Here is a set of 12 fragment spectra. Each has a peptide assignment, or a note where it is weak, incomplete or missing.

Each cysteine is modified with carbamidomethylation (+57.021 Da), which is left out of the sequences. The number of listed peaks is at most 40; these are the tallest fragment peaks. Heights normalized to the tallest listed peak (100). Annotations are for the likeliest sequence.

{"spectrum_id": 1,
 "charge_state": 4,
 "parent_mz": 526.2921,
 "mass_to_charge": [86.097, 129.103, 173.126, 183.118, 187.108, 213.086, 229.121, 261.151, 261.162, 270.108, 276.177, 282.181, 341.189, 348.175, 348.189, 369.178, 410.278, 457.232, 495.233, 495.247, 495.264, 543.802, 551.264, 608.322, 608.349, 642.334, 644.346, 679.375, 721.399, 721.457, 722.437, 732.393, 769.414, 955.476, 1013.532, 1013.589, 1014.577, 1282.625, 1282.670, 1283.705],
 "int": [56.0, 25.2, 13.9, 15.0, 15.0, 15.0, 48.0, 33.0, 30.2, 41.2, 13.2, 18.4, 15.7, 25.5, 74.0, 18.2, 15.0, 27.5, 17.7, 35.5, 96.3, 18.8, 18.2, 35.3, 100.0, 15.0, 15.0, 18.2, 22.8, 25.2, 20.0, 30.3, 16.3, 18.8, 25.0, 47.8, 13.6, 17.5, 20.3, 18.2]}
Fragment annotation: 261.151: y3 +GGK; 348.189: y4 +S; 495.264: y5 +F; 608.349: y6 +L; 229.121: b2 +LD; 457.232: b4 +VE; 732.393: b6 +FK; 1282.670: b12; 129.103: y1-18; 187.108: y2-17; 213.086: internal PD; 261.162: internal LF; 270.108: internal PDG; 282.181: internal PLA; 369.178: internal PDGV; 410.278: internal KPLA; 86.097: imm L/I
Plausible peptides: {"LDVEFKPLAPDGVLLFSGGK": 0.90}
Calculated mass: 2101.1459 Da
Cleavages seen: 8 of 19
From protein: Basement membrane-specific heparan sulfate proteoglycan core protein (HSPG2, P98160)
Location: 3953-3972
Neutral mass: 2101.139 Da

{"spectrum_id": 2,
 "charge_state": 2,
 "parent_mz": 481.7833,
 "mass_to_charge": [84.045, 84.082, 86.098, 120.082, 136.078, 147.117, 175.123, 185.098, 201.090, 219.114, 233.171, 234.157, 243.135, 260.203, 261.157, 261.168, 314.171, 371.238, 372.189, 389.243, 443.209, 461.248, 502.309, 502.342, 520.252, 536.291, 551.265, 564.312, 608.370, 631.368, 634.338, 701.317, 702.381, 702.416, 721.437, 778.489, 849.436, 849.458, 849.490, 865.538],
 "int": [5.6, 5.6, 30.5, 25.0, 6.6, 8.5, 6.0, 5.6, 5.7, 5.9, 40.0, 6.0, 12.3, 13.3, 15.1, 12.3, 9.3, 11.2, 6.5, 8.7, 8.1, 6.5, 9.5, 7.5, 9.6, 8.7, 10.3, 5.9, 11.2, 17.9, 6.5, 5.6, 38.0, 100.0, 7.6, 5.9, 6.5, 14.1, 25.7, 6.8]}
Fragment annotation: 260.203: y2 +IK; 389.243: y3 +E; 631.368: y5 +EL; 702.416: y6 +A; 849.458: y7 +F; 261.157: b2 +LF; 461.248: b4 +AE; 371.238: y3-18; 314.171: internal AEL; 84.045: imm E-18; 84.082: imm K-17; 86.098: imm L/I; 120.082: imm F
Plausible peptides: {"LFAELEIK": 0.60, "LFAEKINK": 0.20}
Neutral mass: 961.552 Da

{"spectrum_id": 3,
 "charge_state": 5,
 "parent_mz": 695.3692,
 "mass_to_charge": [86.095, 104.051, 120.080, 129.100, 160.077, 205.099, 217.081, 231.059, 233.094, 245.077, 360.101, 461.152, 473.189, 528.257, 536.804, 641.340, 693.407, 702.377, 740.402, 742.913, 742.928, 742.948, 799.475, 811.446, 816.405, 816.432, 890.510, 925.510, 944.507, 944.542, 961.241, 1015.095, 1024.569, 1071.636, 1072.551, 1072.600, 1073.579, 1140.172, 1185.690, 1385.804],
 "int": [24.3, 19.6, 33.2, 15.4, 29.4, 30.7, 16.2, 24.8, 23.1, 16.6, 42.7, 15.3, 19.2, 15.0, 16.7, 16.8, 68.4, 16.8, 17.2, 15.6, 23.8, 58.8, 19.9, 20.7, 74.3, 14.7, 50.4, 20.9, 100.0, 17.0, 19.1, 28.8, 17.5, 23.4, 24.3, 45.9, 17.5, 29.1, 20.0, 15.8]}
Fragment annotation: 702.377: y5; 816.405: y6 +N; 944.507: y7 +K; 1072.600: y8 +K; 536.804: y8^2; 1185.690: y9 +L; 1385.804: y11 +SL; 693.407: y11^2; 742.948: y12^2 +V; 799.475: y13^2 +L; 1015.095: y17^2; 1071.636: y18^2 +L; 1140.172: y19^2 +H; 890.510: y22^3 +YNI; 961.241: y24^3 +LV; 233.094: b2 +MT; 205.099: a2; 217.081: internal TD; 245.077: internal DE; 461.152: internal TDDE; 473.189: internal DDEL; 528.257: internal YNIH; 86.095: imm L/I; 104.051: imm M; 120.080: imm F
Plausible peptides: {"MTDDELVYNIHLAVNFLVSLLKKNWQNVR": 0.99}
Calculated mass: 3471.8337 Da
Cleavages seen: 14 of 28
From protein: Large ribosomal subunit protein uL1 (RPL10A, P62906)
Location: 174-202
Neutral mass: 3471.810 Da

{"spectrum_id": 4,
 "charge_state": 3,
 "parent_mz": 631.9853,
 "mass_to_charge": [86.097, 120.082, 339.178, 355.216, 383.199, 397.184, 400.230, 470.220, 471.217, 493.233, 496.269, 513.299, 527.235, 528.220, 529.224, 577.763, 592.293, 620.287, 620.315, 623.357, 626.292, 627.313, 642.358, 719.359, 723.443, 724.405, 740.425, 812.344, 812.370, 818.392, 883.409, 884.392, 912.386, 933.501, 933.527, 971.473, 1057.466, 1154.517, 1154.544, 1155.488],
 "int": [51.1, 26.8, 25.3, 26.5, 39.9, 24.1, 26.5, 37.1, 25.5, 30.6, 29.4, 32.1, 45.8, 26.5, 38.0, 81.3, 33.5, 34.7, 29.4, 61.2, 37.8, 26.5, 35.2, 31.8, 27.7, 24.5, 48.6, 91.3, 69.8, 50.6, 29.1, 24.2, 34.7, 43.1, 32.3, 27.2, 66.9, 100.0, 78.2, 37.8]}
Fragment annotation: 527.235: y4; 626.292: y5 +V; 812.370: y7 +GE; 883.409: y8 +A; 1057.466: y10 +SS; 1154.517: y11 +P; 577.763: y11^2; 513.299: b5; 740.425: b7 +QV; 383.199: b4-17; 496.269: b5-17; 623.357: b6-18; 529.224: internal PSSAGE; 86.097: imm L/I
Plausible peptides: {"QGTLIQVPSSAGEVGCYK": 0.90}
Calculated mass: 1892.9302 Da
Cleavages seen: 7 of 17
From protein: Reversion-inducing cysteine-rich protein with Kazal motifs (RECK, O95980)
Location: 539-556
Neutral mass: 1892.934 Da

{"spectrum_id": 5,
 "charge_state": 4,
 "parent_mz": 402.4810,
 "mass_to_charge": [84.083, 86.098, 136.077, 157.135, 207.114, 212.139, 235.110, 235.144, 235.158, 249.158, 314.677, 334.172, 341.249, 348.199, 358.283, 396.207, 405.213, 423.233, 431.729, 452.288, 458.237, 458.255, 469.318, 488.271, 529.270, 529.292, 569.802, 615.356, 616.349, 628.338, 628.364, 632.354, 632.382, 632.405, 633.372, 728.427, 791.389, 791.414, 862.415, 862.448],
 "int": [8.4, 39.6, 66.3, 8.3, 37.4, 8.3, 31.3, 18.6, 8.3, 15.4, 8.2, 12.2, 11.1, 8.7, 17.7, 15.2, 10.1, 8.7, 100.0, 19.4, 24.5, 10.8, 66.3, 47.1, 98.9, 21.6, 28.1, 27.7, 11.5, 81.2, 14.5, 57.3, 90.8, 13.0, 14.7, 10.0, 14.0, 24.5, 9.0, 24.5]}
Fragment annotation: 458.237: y4; 529.270: y5 +A; 628.338: y6 +V; 314.677: y6^2; 791.414: y7 +Y; 396.207: y7^2; 862.448: y8 +A; 431.729: y8^2; 488.271: y9^2 +L; 569.802: y10^2 +Y; 341.249: b3 +KVI; 469.318: b4 +Q; 235.158: b4^2; 632.382: b5 +Y; 452.288: b4-17; 615.356: b5-17; 728.427: b6-17; 207.114: internal AY-28; 235.110: internal AY; 405.213: internal IQY; 84.083: imm K-17; 86.098: imm L/I; 136.077: imm Y
Plausible peptides: {"KVIQYLAYVASSHK": 0.99}
Calculated mass: 1605.8879 Da
Cleavages seen: 8 of 13
From protein: Myosin-9 (MYH9, P35579)
Location: 186-199
Neutral mass: 1605.895 Da

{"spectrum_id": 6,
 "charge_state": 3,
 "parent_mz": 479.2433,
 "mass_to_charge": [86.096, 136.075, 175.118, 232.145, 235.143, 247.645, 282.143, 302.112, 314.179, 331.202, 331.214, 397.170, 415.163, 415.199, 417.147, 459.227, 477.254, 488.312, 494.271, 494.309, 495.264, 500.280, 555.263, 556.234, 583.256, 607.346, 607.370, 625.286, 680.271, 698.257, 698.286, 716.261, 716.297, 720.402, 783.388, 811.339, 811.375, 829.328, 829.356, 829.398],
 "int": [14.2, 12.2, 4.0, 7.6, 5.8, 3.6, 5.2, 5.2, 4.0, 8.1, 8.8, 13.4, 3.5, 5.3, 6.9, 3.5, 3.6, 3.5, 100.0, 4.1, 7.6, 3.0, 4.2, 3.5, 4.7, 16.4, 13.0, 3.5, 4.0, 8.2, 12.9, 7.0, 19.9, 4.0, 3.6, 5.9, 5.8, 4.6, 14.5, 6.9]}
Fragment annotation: 175.118: y1 +R; 331.214: y3 +VG; 494.271: y4 +Y; 247.645: y4^2; 607.346: y5 +I; 716.297: b6; 829.356: b7 +L; 314.179: y3-17; 477.254: y4-17; 282.143: b3-18; 397.170: b4-18; 583.256: b5-18; 698.286: b6-18; 811.375: b7-18; 302.112: internal DW; 415.199: internal LDW; 86.096: imm L/I; 136.075: imm Y
Plausible peptides: {"EGLDWDLIYVGR": 0.90}
Calculated mass: 1434.7143 Da
Cleavages seen: 5 of 11
From protein: Procollagen galactosyltransferase 1 (COLGALT1, Q8NBJ5)
Location: 458-469
Neutral mass: 1434.708 Da

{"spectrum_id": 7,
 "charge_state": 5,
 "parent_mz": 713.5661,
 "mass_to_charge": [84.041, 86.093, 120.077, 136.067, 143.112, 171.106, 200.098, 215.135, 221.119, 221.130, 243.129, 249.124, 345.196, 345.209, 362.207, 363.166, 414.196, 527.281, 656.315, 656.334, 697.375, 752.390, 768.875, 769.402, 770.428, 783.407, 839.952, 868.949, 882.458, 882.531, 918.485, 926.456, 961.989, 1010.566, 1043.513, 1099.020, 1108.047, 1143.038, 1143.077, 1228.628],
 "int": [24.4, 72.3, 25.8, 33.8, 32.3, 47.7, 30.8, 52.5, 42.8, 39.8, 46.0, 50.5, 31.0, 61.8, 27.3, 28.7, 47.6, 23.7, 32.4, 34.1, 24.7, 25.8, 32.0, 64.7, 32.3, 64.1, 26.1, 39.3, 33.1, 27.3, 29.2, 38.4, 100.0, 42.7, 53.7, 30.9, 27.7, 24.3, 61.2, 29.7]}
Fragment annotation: 345.209: y3 +PTK; 697.375: y6 +NTH; 768.875: y12^2; 868.949: y14^2 +TV; 926.456: y15^2 +D; 961.989: y16^2 +A; 1043.513: y17^2 +Y; 1143.038: y19^2 +AQ; 243.129: b2 +LE; 656.334: b6; 769.402: b7 +L; 1010.566: b9 +IQ; 1099.020: y18-17^2; 752.390: b7-17; 215.135: a2; 363.166: internal AQY
Plausible peptides: {"LEIGQDLIQVAVAQYADTVRPEFYFNTHPTK": 0.90}
Calculated mass: 3562.8096 Da
Cleavages seen: 12 of 30
From protein: Collagen alpha-3(VI) chain (COL6A3, P12111)
Location: 475-505
Neutral mass: 3562.794 Da

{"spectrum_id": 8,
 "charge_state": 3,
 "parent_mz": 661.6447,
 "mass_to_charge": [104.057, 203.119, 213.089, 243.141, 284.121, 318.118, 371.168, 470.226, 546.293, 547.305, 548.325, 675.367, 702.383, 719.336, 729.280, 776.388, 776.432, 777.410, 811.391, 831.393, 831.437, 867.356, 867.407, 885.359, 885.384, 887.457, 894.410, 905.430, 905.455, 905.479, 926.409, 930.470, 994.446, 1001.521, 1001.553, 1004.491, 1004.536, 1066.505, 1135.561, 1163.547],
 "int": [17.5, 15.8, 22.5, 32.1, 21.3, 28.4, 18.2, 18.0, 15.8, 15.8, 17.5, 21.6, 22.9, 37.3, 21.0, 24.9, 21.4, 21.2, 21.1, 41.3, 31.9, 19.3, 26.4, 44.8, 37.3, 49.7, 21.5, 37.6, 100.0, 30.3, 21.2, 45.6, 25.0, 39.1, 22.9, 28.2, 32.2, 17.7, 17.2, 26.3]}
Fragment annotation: 702.383: y6; 1001.521: y9 +AVE; 470.226: b5; 885.359: b9; 719.336: b14^2; 811.391: b16^2 +PS; 926.409: b18^2 +TE; 885.384: y17-17^2; 867.356: b9-18
Plausible peptides: {"VPDASQDDGPAVERPSTEL": 0.90}
Calculated mass: 1981.9229 Da
Cleavages seen: 7 of 18
From protein: Prostaglandin G/H synthase 1 (PTGS1, P23219)
Location: 581-599
Neutral mass: 1981.912 Da

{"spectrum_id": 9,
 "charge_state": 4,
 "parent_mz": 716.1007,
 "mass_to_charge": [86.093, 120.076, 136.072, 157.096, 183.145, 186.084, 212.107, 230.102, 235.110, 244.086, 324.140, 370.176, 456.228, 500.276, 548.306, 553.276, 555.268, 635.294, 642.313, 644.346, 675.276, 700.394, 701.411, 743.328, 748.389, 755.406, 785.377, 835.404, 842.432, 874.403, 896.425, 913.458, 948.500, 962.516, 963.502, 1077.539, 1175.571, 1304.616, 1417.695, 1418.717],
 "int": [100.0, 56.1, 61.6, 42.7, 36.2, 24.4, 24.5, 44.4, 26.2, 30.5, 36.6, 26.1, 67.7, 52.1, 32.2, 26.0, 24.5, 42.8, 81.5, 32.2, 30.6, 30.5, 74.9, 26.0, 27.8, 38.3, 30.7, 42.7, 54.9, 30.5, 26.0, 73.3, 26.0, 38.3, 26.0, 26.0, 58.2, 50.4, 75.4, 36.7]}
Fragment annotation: 456.228: y4; 642.313: y5 +W; 755.406: y6 +L; 842.432: y7 +S; 913.458: y8 +A; 1175.571: y10 +DF; 1304.616: y11 +E; 1417.695: y12 +I; 896.425: b25^3; 835.404: b16-17^2; 157.096: a2; 370.176: internal SPQG; 635.294: internal PQGTNH
Plausible peptides: {"SPLPNTSPQGTNHLIEDFASLWHSGR": 0.90}
Calculated mass: 2860.3893 Da
Cleavages seen: 9 of 25
From protein: Protein prune homolog 2 (PRUNE2, Q8WUY3)
Location: 748-773
Neutral mass: 2860.374 Da

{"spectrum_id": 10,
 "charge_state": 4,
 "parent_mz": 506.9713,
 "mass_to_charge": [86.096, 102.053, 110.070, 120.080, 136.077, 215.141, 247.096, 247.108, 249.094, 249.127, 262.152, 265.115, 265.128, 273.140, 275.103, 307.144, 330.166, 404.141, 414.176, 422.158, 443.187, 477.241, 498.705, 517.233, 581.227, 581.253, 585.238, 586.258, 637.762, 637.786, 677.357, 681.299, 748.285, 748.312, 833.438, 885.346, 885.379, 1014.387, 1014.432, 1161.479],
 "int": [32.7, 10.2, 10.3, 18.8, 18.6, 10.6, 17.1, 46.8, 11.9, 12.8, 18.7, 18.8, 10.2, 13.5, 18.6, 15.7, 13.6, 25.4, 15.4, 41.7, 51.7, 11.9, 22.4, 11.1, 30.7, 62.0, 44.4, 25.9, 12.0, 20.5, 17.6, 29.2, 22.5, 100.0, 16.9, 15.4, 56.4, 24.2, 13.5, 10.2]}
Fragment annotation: 262.152: y2 +SR; 585.238: y4 +CY; 748.312: y5 +Y; 885.379: y6 +H; 443.187: y6^2; 1161.479: y8 +FE; 581.253: y8^2; 637.786: y9^2 +L; 681.299: y10^2 +S; 422.158: b3 +EYE; 498.705: y7-18^2; 275.103: b2-18; 404.141: b3-18; 517.233: b4-18; 102.053: a1; 265.115: a2; 330.166: internal LES; 414.176: internal FEH; 86.096: imm L/I; 110.070: imm H; 120.080: imm F; 136.077: imm Y
Plausible peptides: {"EYELESLFEHYCYSR": 0.99}
Calculated mass: 2023.8622 Da
Cleavages seen: 8 of 14
From protein: Xaa-Pro dipeptidase (PEPD, P12955)
Location: 219-233
Neutral mass: 2023.856 Da

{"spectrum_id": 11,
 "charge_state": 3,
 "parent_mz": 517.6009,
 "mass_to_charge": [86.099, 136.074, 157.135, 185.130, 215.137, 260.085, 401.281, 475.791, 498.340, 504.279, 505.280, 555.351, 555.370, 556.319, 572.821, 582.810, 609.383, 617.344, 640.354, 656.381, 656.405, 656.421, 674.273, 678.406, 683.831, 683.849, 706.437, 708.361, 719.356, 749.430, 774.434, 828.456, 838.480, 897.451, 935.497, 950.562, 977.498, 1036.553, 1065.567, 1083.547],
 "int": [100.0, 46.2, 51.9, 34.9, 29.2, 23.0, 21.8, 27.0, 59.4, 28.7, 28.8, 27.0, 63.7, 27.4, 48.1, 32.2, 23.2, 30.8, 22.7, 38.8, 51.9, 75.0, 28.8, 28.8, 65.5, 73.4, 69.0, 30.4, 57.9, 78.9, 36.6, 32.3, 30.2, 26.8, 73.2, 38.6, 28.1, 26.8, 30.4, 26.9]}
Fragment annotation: 678.406: y5; 749.430: y6 +A; 935.497: y7 +W; 1036.553: y8 +T; 582.810: y10^2 +GA; 683.849: y12^2 +SD; 719.356: y13^2 +A; 185.130: b2 +LA; 157.135: a2; 260.085: internal SDG; 504.279: internal DIFK; 86.099: imm L/I
Plausible peptides: {"LASDGATWADIFKR": 0.99}
Calculated mass: 1549.7889 Da
Cleavages seen: 7 of 13
From protein: Putative phospholipase B-like 2 (PLBD2, Q8NHP8)
Location: 355-368
Neutral mass: 1549.781 Da

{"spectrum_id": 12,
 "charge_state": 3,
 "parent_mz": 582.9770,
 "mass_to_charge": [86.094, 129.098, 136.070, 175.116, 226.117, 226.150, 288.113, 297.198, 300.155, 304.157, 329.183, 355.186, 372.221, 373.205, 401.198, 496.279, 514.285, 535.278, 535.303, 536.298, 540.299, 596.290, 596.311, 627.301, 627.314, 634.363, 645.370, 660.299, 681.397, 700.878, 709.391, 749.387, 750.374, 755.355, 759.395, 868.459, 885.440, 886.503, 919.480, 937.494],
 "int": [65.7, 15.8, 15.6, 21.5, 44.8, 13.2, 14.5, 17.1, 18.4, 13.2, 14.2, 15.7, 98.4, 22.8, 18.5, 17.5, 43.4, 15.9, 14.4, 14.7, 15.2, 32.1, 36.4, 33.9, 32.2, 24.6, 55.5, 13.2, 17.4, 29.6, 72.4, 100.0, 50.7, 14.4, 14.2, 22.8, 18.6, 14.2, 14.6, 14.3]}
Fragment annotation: 372.221: y3 +PQK; 535.278: y4 +Y; 634.363: y5 +V; 749.387: y6 +D; 919.480: y8 +GI; 401.198: b4; 514.285: b5 +L; 496.279: b5-18; 373.205: a4; 300.155: internal ADL; 86.094: imm L/I
Plausible peptides: {"ITADLLSNGIDVYPQK": 0.90}
Calculated mass: 1745.9200 Da
Cleavages seen: 7 of 15
From protein: Septin-9 (SEPTIN9, Q9UHD8)
Location: 461-476
Neutral mass: 1745.909 Da

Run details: The biological source of the sample is Homo sapiens. Deep one-shot shotgun proteome profiling of an adult human dermal fibroblast cell line using a two-meter monolithic silica C18 capillary column without prefractionation. Triplicate measurements were merged to build a customised protein database for a project on iPS cells. Protein cleavage by trypsin. Acquisition instrument: TripleTOF 5600.